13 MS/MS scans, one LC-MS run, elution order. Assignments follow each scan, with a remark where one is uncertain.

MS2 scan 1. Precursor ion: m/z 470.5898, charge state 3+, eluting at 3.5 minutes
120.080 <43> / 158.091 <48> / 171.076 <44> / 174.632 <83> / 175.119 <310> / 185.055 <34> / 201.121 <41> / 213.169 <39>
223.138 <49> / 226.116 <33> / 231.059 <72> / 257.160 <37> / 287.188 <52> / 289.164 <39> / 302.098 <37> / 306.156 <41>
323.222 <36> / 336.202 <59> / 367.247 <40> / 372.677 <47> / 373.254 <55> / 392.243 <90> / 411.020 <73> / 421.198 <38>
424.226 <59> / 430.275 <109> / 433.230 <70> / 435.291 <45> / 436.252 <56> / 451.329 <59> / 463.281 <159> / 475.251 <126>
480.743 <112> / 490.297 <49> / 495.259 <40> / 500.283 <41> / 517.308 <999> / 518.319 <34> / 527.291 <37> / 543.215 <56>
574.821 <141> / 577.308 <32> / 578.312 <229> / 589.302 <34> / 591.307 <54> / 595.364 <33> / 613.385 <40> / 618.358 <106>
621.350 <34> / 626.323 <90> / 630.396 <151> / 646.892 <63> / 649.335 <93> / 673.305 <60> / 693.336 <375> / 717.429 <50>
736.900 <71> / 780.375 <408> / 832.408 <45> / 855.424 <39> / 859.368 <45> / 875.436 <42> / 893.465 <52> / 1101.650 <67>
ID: (+304.21)-SADDSLSGVVR (99%)
Share of listed intensity explained: 57%; Protein match: Lethal(2) giant larvae protein homolog 1 (LLGL1, Q15334); Precursor neutral mass: 1408.748 Da
Annotated peaks: {"175.119": "y1+", "373.254": "y3+", "430.275": "y4+", "517.308": "y5+", "630.396": "y6+", "717.429": "y7+", "392.243": "b1+", "463.281": "b2+", "578.312": "b3+", "693.336": "b4+", "780.375": "b5+", "893.465": "b6+", "158.091": "y1-NH3+", "257.160": "y2-NH3+", "500.283": "y5-NH3+", "875.436": "b6-H2O+", "435.291": "a2+", "201.121": "internal SL", "231.059": "internal DD", "302.098": "internal ADD"}

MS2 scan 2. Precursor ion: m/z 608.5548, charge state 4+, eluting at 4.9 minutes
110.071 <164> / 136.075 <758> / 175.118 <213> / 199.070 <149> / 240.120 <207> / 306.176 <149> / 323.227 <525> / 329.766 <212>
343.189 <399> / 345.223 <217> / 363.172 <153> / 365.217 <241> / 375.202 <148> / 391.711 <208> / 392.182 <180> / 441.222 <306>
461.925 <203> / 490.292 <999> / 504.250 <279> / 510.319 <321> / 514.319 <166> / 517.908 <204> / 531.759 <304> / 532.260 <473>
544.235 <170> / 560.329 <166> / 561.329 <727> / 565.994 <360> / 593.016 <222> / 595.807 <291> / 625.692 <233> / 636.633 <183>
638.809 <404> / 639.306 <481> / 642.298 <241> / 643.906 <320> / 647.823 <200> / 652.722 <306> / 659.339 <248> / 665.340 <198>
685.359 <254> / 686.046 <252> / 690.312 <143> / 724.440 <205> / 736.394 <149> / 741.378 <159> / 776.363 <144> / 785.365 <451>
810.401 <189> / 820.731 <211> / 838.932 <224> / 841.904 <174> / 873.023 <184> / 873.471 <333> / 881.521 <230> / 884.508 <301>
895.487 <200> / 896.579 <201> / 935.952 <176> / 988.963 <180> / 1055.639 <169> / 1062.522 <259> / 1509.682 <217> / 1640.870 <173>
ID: (+304.21)-NAAMGLEEETHAHYIDVAR (90%)
Share of listed intensity explained: 24%; Protein match: Serine/threonine-protein kinase SMG1 (SMG1, Q96Q15); Precursor neutral mass: 2430.190 Da
Annotated peaks: {"175.118": "y1+", "345.223": "y3+", "736.394": "y6+", "785.365": "y13++", "841.904": "y14++", "490.292": "b2+", "561.329": "b3+", "776.363": "y13-H2O++", "392.182": "internal YID", "110.071": "imm(H)", "136.075": "imm(Y)"}

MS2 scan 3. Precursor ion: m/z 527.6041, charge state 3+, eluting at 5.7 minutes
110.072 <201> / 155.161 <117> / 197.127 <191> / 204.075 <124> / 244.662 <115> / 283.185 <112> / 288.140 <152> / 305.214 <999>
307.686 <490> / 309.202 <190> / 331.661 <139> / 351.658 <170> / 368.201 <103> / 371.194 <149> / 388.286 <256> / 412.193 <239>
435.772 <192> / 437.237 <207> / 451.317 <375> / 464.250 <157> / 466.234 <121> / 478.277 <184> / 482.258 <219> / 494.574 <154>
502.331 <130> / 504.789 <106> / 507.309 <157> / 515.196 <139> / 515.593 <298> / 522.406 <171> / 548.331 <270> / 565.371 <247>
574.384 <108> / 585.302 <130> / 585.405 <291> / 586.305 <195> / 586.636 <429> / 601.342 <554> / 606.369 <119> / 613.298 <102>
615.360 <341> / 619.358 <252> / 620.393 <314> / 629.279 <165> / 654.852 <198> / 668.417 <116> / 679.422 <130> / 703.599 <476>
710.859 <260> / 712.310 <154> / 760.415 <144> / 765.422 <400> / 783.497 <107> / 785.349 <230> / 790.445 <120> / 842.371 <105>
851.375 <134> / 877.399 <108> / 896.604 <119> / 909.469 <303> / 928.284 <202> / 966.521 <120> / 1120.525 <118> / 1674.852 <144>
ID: (+42.01)-M(+15.99)EINPEMLNK(+304.21) (30%); (+42.01)-MEINPEM(+15.99)LNK(+304.21) (30%)
The peaks do not settle the modification site.
Precursor neutral mass: 1579.790 Da
Annotated peaks (best match): {"451.317": "y1+", "565.371": "y2+", "283.185": "y2++", "548.331": "y2-NH3+", "305.214": "intact tag"}

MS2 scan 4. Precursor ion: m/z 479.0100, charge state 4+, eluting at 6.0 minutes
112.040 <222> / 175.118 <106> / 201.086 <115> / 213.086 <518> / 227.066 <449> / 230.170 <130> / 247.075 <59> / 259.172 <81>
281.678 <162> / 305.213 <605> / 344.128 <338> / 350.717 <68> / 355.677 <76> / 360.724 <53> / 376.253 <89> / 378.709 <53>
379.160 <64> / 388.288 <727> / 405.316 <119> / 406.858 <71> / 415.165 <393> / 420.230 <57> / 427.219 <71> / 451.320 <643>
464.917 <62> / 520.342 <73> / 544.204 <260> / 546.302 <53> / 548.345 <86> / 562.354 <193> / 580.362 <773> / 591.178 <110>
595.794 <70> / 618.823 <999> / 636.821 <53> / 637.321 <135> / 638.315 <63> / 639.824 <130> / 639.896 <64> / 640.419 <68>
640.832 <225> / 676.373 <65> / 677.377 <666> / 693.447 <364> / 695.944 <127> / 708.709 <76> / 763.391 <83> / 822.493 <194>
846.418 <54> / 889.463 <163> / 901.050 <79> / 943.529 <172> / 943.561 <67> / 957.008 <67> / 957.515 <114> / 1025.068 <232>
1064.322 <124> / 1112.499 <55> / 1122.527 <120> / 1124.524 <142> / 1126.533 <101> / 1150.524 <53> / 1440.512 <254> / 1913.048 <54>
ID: (+42.01)-SDK(+304.21)PDMAEIEK(+304.21) (99%)
Share of listed intensity explained: 53%; Protein match: Thymosin beta-4 (TMSB4X, P62328); Precursor neutral mass: 1912.011 Da
Annotated peaks: {"451.320": "y1+", "580.362": "y2+", "693.447": "y3+", "822.493": "y4+", "618.823": "y8++", "677.377": "b3+", "889.463": "b5+", "562.354": "y2-H2O+", "281.678": "y2-H2O++", "227.066": "b2-H2O+", "378.709": "b4-H2O++", "957.008": "precursor++", "344.128": "internal PDM", "415.165": "internal PDMA", "544.204": "internal PDMAE", "305.213": "intact tag", "957.515": "precursor++ 13C"}

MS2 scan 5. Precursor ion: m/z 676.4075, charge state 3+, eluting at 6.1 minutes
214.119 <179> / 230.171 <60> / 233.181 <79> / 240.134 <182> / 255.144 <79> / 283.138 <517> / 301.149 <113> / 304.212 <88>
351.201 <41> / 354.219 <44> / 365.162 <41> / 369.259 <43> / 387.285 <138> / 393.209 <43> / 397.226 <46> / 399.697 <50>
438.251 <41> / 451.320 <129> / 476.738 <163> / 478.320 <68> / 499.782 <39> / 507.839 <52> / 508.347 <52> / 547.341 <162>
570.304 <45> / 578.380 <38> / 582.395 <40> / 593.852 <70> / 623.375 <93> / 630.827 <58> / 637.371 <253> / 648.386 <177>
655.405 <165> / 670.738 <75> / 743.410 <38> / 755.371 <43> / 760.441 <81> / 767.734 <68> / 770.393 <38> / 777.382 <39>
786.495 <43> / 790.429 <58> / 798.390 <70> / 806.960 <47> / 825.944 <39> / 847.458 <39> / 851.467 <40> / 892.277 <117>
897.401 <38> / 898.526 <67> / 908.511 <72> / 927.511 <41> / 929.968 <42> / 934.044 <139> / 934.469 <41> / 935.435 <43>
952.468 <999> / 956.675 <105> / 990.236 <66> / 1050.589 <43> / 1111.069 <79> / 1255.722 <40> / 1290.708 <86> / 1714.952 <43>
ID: (+304.21)-K(+304.21)FASSGSVFGK(+304.21) (99%)
Share of listed intensity explained: 18%; Protein match: Teneurin-4 (TENM4, Q6N022); Precursor neutral mass: 2026.201 Da
Annotated peaks: {"451.320": "y1+", "508.347": "y2+", "655.405": "y3+", "898.526": "y6+", "1290.708": "y10+", "369.259": "b1++", "478.320": "b3++", "593.852": "b6++", "637.371": "b7++", "760.441": "b9++", "1255.722": "b7-H2O+", "670.738": "precursor-NH3+++"}

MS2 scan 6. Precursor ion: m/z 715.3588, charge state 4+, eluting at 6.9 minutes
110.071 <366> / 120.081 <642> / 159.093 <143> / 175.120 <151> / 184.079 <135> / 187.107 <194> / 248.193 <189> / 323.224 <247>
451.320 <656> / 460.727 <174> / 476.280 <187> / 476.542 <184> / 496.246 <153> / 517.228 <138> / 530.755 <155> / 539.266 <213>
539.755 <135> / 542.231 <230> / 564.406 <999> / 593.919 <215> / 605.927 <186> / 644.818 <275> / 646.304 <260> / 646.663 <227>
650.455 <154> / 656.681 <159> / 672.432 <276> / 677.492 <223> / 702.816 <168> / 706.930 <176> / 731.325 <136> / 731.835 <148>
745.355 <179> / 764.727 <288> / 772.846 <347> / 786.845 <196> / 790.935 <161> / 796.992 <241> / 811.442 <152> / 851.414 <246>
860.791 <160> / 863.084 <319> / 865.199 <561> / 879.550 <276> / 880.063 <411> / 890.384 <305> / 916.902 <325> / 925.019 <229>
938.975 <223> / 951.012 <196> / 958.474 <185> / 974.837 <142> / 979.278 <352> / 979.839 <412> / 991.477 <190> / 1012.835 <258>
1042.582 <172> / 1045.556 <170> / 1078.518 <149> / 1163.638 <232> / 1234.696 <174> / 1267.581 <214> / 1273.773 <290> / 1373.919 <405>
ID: (+304.21)-YGEHEASPDNGQNEFSDIIK(+304.21) (99%)
Share of listed intensity explained: 31%; Protein match: Utrophin (UTRN, P46939); Precursor neutral mass: 2857.406 Da
Annotated peaks: {"451.320": "y1+", "564.406": "y2+", "677.492": "y3+", "879.550": "y5+", "460.727": "b5++", "991.477": "b6+", "496.246": "b6++", "1078.518": "b7+", "539.755": "b7++", "702.816": "b10++", "731.325": "b11++", "916.902": "b14++", "530.755": "b7-H2O++", "786.845": "b12-NH3++", "110.071": "imm(H)", "120.081": "imm(F)"}

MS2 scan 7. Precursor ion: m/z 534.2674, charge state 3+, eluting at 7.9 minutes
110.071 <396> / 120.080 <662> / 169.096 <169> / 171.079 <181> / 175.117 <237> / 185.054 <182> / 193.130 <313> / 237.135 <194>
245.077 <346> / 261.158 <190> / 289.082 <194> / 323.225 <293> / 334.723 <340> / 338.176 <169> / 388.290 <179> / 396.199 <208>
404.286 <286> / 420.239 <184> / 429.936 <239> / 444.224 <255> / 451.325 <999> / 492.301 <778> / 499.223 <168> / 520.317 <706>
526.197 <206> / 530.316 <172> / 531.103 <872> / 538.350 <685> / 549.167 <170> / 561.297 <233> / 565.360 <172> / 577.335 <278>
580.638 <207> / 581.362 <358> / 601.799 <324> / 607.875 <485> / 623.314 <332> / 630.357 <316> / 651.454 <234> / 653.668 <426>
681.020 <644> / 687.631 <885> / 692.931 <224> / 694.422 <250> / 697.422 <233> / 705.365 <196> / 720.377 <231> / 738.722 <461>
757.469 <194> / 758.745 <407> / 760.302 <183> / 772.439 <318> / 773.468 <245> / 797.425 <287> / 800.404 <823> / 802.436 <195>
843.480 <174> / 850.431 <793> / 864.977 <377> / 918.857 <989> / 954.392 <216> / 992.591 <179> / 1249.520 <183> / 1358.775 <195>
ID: (+42.01)-MDEMATTQISK(+304.21) (90%)
Share of listed intensity explained: 10%; Protein match: Plastin-3 (PLS3, P13797); Precursor neutral mass: 1599.780 Da
Annotated peaks: {"451.325": "y1+", "538.350": "y2+", "289.082": "b2+", "549.167": "b4+", "705.365": "y10-H2O++"}

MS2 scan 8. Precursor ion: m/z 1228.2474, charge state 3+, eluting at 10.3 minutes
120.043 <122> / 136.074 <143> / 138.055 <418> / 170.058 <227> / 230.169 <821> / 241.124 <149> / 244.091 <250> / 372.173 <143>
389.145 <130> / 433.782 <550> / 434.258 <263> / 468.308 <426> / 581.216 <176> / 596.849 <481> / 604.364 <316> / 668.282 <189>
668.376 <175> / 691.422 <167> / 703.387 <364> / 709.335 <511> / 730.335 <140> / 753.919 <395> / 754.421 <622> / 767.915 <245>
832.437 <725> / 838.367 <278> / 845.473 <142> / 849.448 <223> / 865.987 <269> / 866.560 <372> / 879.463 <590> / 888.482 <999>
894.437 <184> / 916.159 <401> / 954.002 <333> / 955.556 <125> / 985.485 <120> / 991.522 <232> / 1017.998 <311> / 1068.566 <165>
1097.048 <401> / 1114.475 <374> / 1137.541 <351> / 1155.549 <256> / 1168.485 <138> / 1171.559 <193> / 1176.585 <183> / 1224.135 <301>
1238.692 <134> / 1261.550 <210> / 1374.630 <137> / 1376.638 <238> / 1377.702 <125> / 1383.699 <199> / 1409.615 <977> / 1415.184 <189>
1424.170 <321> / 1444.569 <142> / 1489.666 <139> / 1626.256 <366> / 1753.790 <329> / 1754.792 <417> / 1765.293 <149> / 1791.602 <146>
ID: (+304.21)-EK(+304.21)PPC(+57.02)NAQELEEC(+57.02)DIFFEESSSLC(+57.02)R (90%)
Share of listed intensity explained: 29%; Protein match: NudC domain-containing protein 1 (NUDCD1, Q96RS6); Precursor neutral mass: 3681.720 Da
Annotated peaks: {"709.335": "y6+", "838.367": "y7+", "1114.475": "y9+", "1261.550": "y10+", "1374.630": "y11+", "1489.666": "y12+", "434.258": "b1+", "866.560": "b2+", "433.782": "b2++", "703.387": "b7++", "888.482": "b10++", "1754.792": "b24++", "879.463": "b10-H2O++", "372.173": "internal ELE", "389.145": "internal C(+57.02)DI", "668.282": "internal PPC(+57.02)NAQ"}

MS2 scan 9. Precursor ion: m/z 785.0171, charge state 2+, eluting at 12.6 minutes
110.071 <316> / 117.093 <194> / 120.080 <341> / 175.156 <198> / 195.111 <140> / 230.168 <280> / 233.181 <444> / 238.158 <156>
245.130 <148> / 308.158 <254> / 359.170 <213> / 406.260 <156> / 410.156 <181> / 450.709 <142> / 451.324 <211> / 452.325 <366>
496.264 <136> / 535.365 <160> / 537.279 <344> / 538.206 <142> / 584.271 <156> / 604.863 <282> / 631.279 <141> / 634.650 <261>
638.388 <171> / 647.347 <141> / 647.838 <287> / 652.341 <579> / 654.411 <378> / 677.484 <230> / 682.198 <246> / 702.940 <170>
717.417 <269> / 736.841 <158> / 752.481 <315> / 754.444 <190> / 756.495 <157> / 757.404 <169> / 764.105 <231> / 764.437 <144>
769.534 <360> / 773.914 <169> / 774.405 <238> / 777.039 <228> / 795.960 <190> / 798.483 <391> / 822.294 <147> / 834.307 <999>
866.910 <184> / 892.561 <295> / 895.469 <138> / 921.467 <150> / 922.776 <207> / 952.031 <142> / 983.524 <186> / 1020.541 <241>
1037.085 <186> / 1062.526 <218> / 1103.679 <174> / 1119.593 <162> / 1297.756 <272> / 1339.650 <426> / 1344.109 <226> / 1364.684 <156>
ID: (+304.21)-TLYPLLIK(+304.21) (85%)
Share of listed intensity explained: 8%; Protein match: snRNA-activating protein complex subunit 3 (SNAPC3, Q92966); Precursor neutral mass: 1568.020 Da
Annotated peaks: {"451.324": "y1+", "677.484": "y3+", "406.260": "b1+", "892.561": "b5+", "654.411": "a3+"}

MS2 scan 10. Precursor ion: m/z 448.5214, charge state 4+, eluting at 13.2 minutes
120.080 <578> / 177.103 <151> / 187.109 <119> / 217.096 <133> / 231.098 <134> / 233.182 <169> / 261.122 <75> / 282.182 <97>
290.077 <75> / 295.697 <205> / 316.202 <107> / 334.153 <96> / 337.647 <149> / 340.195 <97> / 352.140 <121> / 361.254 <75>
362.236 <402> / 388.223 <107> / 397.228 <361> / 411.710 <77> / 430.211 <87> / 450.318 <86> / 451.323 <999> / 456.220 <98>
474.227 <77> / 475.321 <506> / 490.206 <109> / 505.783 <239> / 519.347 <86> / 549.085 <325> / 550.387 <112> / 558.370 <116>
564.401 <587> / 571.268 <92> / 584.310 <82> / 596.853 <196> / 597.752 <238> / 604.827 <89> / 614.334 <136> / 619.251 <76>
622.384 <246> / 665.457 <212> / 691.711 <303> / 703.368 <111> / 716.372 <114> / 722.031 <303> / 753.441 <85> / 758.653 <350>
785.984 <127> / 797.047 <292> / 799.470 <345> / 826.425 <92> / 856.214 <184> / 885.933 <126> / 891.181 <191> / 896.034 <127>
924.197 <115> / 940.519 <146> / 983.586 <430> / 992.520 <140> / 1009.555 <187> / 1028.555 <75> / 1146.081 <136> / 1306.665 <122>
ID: (+304.21)-GIFNGFSVTLK(+304.21) (99%)
Share of listed intensity explained: 33%; Protein match: Solute carrier family 25 member 3 (SLC25A3, Q00325); Precursor neutral mass: 1790.056 Da
Annotated peaks: {"451.323": "y1+", "564.401": "y2+", "665.457": "y3+", "362.236": "b1+", "475.321": "b2+", "622.384": "b3+", "940.519": "b6+", "1009.555": "b7-H2O+", "896.034": "precursor++", "120.080": "imm(F)"}

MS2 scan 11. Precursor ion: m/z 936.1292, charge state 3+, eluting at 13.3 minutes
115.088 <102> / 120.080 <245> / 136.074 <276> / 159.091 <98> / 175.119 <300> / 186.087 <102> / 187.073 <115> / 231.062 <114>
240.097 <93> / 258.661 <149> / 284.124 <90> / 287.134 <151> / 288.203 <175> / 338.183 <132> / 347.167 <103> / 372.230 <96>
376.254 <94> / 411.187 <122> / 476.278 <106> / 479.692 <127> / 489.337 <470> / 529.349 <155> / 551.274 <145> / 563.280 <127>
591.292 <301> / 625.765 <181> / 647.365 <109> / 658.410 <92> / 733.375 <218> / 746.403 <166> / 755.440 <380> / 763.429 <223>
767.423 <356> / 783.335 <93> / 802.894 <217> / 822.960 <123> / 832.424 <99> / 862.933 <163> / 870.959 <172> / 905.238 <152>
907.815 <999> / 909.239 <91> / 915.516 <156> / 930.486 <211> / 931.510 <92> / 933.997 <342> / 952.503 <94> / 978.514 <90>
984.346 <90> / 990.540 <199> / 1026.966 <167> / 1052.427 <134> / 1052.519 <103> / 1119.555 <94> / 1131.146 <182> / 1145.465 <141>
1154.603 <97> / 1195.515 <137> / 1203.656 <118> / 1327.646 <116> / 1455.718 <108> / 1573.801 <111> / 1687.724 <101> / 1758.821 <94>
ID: (+304.21)-ALYDYEGQTDDELSFPEGAIIR (90%)
Share of listed intensity explained: 29%; Protein match: F-BAR and double SH3 domains protein 2 (FCHSD2, O94868); Precursor neutral mass: 2805.366 Da
Annotated peaks: {"175.119": "y1+", "288.203": "y2+", "529.349": "y5+", "755.440": "y7+", "376.254": "b1+", "489.337": "b2+", "767.423": "b4+", "930.486": "b5+", "1327.646": "b9-H2O+", "1687.724": "b12-NH3+", "284.124": "internal PEG", "287.134": "internal GQT", "120.080": "imm(F)", "136.074": "imm(Y)"}

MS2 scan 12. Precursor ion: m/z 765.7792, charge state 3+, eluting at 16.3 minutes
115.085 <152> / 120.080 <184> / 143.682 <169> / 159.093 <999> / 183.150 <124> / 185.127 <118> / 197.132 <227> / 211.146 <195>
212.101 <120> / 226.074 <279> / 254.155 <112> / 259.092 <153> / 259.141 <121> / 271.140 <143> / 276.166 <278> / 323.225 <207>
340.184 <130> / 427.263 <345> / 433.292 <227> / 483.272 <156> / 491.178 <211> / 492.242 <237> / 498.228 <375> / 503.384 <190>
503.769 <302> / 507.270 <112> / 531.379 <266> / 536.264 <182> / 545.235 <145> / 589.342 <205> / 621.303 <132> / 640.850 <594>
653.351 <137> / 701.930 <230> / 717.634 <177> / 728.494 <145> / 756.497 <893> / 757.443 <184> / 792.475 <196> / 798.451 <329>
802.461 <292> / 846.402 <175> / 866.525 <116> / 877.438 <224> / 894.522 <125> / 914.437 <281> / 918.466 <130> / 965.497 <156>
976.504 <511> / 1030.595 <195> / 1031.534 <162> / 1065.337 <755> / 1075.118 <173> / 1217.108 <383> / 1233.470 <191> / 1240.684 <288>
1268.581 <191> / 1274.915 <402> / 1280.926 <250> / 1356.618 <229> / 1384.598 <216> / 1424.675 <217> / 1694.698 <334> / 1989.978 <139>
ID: (+304.21)-LLPQWIPLLAEC(+57.02)PAITR (90%)
Share of listed intensity explained: 21%; Protein match: DENN domain-containing protein 5B (DENND5B, Q6ZUT9); Precursor neutral mass: 2294.316 Da
Annotated peaks: {"276.166": "y2+", "846.402": "y7+", "1240.684": "y11+", "531.379": "b2+", "756.497": "b4+", "259.141": "y2-NH3+", "503.384": "a2+", "728.494": "a4+", "159.093": "imm(W)"}

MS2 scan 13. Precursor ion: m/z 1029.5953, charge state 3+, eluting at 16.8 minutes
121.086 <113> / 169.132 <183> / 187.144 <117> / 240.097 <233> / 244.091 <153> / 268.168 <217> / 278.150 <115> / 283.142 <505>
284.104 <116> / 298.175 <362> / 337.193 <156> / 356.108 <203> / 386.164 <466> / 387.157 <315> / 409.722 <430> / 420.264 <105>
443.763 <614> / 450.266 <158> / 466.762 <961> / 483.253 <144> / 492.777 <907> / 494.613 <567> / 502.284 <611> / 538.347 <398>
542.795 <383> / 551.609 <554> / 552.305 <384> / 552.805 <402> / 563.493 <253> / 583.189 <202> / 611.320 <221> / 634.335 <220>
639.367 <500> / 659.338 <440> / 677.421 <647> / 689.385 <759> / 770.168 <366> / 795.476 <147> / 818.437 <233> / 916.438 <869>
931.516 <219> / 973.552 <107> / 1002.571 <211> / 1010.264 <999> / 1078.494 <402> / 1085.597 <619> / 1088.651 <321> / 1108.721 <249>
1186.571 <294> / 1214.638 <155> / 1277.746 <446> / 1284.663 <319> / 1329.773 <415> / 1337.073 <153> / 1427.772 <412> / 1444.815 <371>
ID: (+304.21)-NAAQELATLLLSLPAPASVQQQSK(+304.21) (90%)
Share of listed intensity explained: 18%; Protein match: E3 ubiquitin-protein ligase UBR4 (UBR4, Q5T4S7); Precursor neutral mass: 3085.764 Da
Annotated peaks: {"538.347": "y2+", "1444.815": "y11+", "689.385": "b4+", "818.437": "b5+", "931.516": "b6+", "1002.571": "b7+", "1329.773": "b10+", "1427.772": "y11-NH3+", "1085.597": "b8-H2O+"}

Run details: Species: Homo sapiens. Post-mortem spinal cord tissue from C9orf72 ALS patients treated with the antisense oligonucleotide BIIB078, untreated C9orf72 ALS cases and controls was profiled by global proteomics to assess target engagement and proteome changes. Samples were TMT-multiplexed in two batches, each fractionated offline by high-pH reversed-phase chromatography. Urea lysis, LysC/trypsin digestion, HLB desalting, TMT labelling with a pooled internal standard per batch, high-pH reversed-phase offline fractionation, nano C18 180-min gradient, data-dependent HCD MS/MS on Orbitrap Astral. Sample conditions: run type: fraction series; material: spinal cord tissue; extract: high-pH reversed-phase peptide fraction; fraction: 49. Digest: trypsin. The spectra come from Orbitrap Astral, and fragmentation was by HCD.